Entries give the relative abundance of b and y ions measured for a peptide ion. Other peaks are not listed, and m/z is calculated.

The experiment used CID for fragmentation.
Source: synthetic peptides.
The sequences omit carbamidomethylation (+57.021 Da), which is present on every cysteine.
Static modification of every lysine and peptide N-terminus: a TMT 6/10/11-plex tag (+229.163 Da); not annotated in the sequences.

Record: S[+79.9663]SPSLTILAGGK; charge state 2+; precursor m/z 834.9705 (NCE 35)
376.276 [0.25] "y1"
397.169 [0.28] "b1"
433.297 [0.16] "y2"
484.201 [0.09] "b2"
490.319 [0.62] "y3"
501.331 [0.02] "y8^2+"
544.847 [0.02] "y9^2+"
561.356 [0.59] "y4"
581.253 [0.14] "b3"
593.374 [0.01] "y10^2+"
636.890 [0.02] "y11^2+"
668.285 [0.03] "b4"
674.440 [0.68] "y5"
781.369 [0.21] "b5"
787.524 [0.72] "y6"
882.417 [0.02] "b6"
888.572 [0.46] "y7"
995.501 [0.06] "b7"
1001.656 [0.14] "y8"
1088.688 [0.22] "y9"
1108.585 [0.24] "b8"
1179.622 [0.23] "b9"
1185.740 [1.00] "y10"
1236.644 [0.10] "b10"
1272.772 [0.70] "y11"
1293.665 [0.08] "b11"

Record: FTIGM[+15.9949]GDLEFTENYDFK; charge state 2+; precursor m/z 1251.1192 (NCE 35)
376.276 [0.10] "y1"
377.239 [0.09] "b1"
478.286 [0.20] "b2"
523.344 [1.00] "y2"
591.370 [0.26] "b3"
638.371 [0.17] "y3"
648.392 [0.23] "b4"
795.427 [0.07] "b5"
801.434 [0.13] "y4"
852.449 [0.03] "b6"
853.909 [0.01] "y12^2+"
915.477 [0.33] "y5"
955.938 [0.02] "y14^2+"
967.476 [0.47] "b7"
1044.520 [0.21] "y6"
1063.004 [0.02] "y16^2+"
1080.560 [0.11] "b8"
1145.568 [0.66] "y7"
1209.602 [0.55] "b9"
1292.636 [0.63] "y8"
1356.671 [0.11] "b10"
1421.679 [0.23] "y9"
1457.718 [0.06] "b11"
1534.763 [0.86] "y10"
1586.761 [0.10] "b12"
1649.790 [0.08] "y11"
1700.804 [0.05] "b13"
1706.811 [0.21] "y12"
1853.847 [0.03] "y13"
1863.867 [0.04] "b14"
1910.868 [0.15] "y14"
1978.894 [0.31] "b15"

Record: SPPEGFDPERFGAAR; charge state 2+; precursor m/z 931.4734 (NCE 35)
317.202 [0.03] "b1"
452.243 [0.02] "y8^2+"
521.283 [0.05] "y5"
611.802 [0.04] "y11^2+"
640.350 [0.12] "b4"
676.323 [0.01] "y12^2+"
677.384 [0.06] "y6"
697.372 [0.01] "b5"
724.849 [0.01] "y13^2+"
773.380 [0.19] "b12^2+"
806.427 [0.01] "y7"
808.899 [0.02] "b13^2+"
844.440 [0.08] "b6"
903.480 [0.97] "y8"
959.467 [1.00] "b7"
1018.506 [0.01] "y9"
1185.562 [0.07] "b9"
1222.596 [0.09] "y11"
1341.664 [0.02] "b10"
1545.754 [0.02] "b12"
1687.828 [0.03] "b14"

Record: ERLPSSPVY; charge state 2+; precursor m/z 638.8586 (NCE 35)
281.150 [0.02] "y2"
359.213 [0.04] "b1"
363.229 [0.02] "b4^2+"
378.202 [0.10] "y3"
406.745 [0.06] "b5^2+"
450.261 [0.15] "b6^2+"
459.756 [0.04] "y8^2+"
465.234 [0.03] "y4"
498.787 [0.43] "b7^2+"
515.314 [0.10] "b2"
548.322 [1.00] "b8^2+"
628.398 [0.04] "b3"
649.319 [0.05] "y6"
762.403 [0.04] "y7"
812.483 [0.04] "b5"
899.515 [0.15] "b6"
918.504 [0.06] "y8"
1095.636 [0.06] "b8"

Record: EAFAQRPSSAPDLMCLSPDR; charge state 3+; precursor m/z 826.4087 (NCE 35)
359.213 [0.11] "b1"
387.199 [0.04] "y3"
430.250 [0.11] "b2"
439.697 [0.01] "y7^2+"
466.761 [0.01] "b6^2+"
474.231 [0.08] "y4"
515.288 [0.02] "b7^2+"
553.752 [0.02] "y9^2+"
558.804 [0.02] "b8^2+"
577.318 [0.18] "b3"
602.320 [0.03] "b9^2+"
637.838 [0.14] "b10^2+"
648.355 [0.12] "b4"
686.365 [0.04] "b11^2+"
743.878 [1.00] "b12^2+"
747.345 [0.14] "y6"
773.355 [0.03] "y14^2+"
776.414 [0.48] "b5"
800.420 [0.12] "b13^2+"
865.940 [0.08] "b14^2+"
878.386 [0.09] "y7"
915.435 [0.17] "y16^2+"
932.515 [0.12] "b6"
945.956 [0.15] "b15^2+"
950.954 [0.05] "y17^2+"
991.470 [0.64] "y8"
1002.498 [0.18] "b16^2+"
1024.488 [0.10] "y18^2+"
1029.568 [0.04] "b7"
1046.014 [0.13] "b17^2+"
1060.007 [0.33] "y19^2+"
1094.540 [0.03] "b18^2+"
1106.497 [0.05] "y9"
1116.600 [0.07] "b8"
1152.053 [0.77] "b19^2+"
1203.632 [0.20] "b9"
1274.669 [0.09] "b10"
1361.619 [0.02] "y12"
1371.722 [0.01] "b11"
1448.651 [0.01] "y13"
1486.749 [0.02] "b12"
1545.704 [0.14] "y14"
1730.873 [0.01] "b14"